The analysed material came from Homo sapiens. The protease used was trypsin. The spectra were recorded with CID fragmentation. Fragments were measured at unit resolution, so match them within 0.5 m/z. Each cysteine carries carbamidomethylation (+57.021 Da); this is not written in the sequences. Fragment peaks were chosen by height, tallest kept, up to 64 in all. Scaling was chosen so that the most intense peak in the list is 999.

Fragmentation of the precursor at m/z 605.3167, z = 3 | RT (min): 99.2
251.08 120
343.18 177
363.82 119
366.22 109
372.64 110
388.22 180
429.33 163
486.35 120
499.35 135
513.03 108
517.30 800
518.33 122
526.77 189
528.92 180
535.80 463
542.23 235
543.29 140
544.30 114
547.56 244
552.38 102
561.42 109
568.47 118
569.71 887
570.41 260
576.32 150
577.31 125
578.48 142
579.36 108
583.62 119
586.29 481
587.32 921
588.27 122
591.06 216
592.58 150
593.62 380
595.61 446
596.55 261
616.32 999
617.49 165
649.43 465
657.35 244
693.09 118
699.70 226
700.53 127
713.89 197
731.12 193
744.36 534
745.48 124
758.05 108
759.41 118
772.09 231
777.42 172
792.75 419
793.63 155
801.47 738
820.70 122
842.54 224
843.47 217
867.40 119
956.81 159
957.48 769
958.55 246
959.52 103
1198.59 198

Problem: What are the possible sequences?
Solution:
#1 LVSELDDANLQVENVR (very high, 99%)

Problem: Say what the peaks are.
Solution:
- 616.32: y5
- 517.30: y4
- 957.48: b9
- 801.47: y14^2
- 744.36: y6
- 649.43: b12^2
- 535.80: b10^2
- 958.55: b9 M+1
- 657.35: b6
- 542.23: b5
- 1198.59: b11
- 713.89: b13^2
- 526.77: b10-18^2
- 388.22: y3
- 617.49: y5 M+1
- 429.33: b4 or y7^2
- 745.48: y6 M+1
- 820.70: b15^2
- 518.33: y4 M+1
- 486.35: y8^2
- 758.05: y13^2

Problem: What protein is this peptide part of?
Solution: Utrophin (UTRN, P46939), residues 1693 to 1708.